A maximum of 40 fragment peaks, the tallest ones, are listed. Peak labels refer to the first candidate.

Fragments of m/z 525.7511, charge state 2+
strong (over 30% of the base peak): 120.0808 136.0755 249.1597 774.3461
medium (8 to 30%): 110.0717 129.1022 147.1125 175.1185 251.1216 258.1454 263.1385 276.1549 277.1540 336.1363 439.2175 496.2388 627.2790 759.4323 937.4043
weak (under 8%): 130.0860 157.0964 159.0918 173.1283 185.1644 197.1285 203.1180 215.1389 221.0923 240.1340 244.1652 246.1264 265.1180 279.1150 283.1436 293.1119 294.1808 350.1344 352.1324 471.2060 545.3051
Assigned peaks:
y1: 147.1125
y2: 276.1549
y3: 439.2175
y4: 496.2388
y5: 627.2790
y6: 774.3461
y7: 937.4043
b2: 277.1540
y1-18: 129.1022
y1-17: 130.0860
y2-18: 258.1454
a2: 249.1597
int. GY: 221.0923
int. FM-28: 251.1216
int. YE-28: 265.1180
int. FM: 279.1150
int. YE: 293.1119
int. FMG: 336.1363
int. GYE: 350.1344
int. MGY: 352.1324
F immonium: 120.0808
Y immonium: 136.0755
Possible sequences:
1. LYFMGYEK (prob. 99%)
Mods: none
Calculated monoisotopic mass: 1049.4892 Da
Backbone bonds with an ion: 7 of 7
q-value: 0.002
Protein match: lactoylglutathione lyase (DPMN_102025, A0A9D4RA83)
Position in protein: 65-72
Neutral mass: 1049.488 Da
Residues whose order the peaks leave open: none

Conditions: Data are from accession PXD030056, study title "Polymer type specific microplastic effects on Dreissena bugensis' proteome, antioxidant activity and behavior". Species of origin: Dreissena rostriformis bugensis. Experimental condition: material: digestive gland. Enzymatic digestion was performed using trypsin. MS instrument: Q Exactive HF-X.